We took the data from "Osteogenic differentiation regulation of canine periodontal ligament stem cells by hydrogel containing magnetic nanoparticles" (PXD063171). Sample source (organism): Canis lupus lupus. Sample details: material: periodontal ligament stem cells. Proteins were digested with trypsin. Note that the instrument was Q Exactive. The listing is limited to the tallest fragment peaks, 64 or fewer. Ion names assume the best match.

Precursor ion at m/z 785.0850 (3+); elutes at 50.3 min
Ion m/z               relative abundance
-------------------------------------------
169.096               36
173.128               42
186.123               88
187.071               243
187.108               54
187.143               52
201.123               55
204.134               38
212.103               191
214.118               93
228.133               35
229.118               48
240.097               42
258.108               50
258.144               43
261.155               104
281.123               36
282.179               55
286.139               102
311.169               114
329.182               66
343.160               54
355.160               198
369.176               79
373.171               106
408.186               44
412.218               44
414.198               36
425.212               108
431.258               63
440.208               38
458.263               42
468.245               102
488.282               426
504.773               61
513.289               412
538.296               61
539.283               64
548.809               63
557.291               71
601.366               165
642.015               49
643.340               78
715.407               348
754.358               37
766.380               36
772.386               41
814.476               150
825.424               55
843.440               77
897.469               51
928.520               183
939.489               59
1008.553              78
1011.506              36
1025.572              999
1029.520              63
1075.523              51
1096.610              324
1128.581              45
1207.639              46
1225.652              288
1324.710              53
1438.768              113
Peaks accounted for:
mz,ion
1025.57,y11
488.28,y6
513.29,y11++
715.41,y8
1096.61,y12
1225.65,y13
187.07,b2
355.16,b4-H2O
212.10,internal PN
928.52,y10
601.37,y7
814.48,y9
311.17,internal PNV
1438.77,y15
425.21,internal PNVN
373.17,b4
261.16,y3
468.25,b5-H2O
286.14,b3
214.12,internal NV
186.12,y2-H2O
1008.55,y11-NH3
557.29,b6
329.18,internal TIN
539.28,b6-H2O
548.81,y12++
431.26,y5
1029.52,b11
504.77,y11-NH3++
538.30,internal PNVNI
201.12,internal SI
187.11,y2-NH3
343.16,internal NVE
1324.71,y14
897.47,b10-H2O
229.12,internal EV
1207.64,y13-H2O
1128.58,b12
258.14,a3
173.13,internal SI-CO
204.13,y2
1011.51,b11-H2O
169.10,internal AP
414.20,internal NVEA
228.13,internal IN
Putative peptide: GEVSIAGSTINVEAPNVNIGGLGGK 0.99
Modifications: none; Elemental formula: C100H169N29O36; Intensity explained: 86%; Bonds covered: 17 of 24; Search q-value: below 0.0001; Order not shown by the fragments: G1-E2, I5-A6, G7-I10, G21-L22, G24-K25